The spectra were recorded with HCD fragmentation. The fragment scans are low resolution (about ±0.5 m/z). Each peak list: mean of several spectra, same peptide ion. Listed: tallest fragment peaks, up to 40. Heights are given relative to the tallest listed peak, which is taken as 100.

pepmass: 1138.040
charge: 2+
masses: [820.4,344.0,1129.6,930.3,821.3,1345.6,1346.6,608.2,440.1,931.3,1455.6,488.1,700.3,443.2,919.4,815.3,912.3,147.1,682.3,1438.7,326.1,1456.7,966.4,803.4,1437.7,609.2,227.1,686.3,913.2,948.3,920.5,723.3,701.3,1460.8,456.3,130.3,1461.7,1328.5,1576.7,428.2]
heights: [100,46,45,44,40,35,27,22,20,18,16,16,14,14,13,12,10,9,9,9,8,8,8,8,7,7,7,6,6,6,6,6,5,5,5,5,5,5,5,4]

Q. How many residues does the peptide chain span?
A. Peptide length = 20 residues.

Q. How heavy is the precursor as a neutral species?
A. The calculation (m/z − 1.00728) × 2 returns 2274.065 Da.

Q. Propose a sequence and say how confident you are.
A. EDVVKEDDPTNNVPDNIFSK 0.99

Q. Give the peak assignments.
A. 820.4 (y7), 344.0 (b3), 930.3 (b8), 821.3 (y7 13C), 1345.6 (y12), 1346.6 (y12 13C), 608.2 (y5), 931.3 (b8 13C), 1455.6 (b13), 700.3 (b6), 443.2 (b4), 919.4 (y8), 815.3 (b7), 912.3 (b8-H2O), 147.1 (y1), 682.3 (b6-H2O), 1438.7 (b13-NH3), 326.1 (b3-H2O), 1456.7 (b13 13C), 966.4 (y17++), 803.4 (y7-NH3), 1437.7 (b13-H2O), 609.2 (y5 13C), 227.1 (b2-H2O), 920.5 (y8 13C), 723.3 (y6), 701.3 (b6 13C), 1460.8 (y13), 1461.7 (y13 13C)

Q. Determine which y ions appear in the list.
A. y1, y5, y6, y7, y8, y12, y13 and y17.

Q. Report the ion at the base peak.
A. At m/z 820.4: y7, corresponding to the last 7 residues (PDNIFSK), charge 1+.

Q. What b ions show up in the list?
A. b3, b4, b6, b7, b8 and b13.

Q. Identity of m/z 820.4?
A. m/z 820.4, ion y7, the last 7 residues (PDNIFSK), charge 1+.